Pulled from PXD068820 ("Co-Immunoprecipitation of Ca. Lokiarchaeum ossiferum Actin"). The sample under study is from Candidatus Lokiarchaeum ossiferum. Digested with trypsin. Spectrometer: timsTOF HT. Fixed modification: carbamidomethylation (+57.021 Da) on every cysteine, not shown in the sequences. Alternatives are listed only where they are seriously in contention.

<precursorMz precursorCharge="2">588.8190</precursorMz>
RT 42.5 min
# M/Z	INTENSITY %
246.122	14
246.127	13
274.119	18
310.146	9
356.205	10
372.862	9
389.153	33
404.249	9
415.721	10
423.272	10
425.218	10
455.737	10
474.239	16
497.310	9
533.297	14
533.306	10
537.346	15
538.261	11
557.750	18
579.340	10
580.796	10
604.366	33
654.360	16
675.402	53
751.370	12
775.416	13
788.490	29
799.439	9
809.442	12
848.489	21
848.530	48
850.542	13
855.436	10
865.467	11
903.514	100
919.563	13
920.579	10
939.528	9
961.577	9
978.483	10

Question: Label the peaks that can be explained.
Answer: y4 (404.249) | y6 (604.366) | y7 (675.402) | y8 (788.490) | y9 (903.514) | b2 (274.119) | b3 (389.153) | a2 (246.127)

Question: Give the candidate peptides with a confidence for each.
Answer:
  CIDIATVGSLK | 99%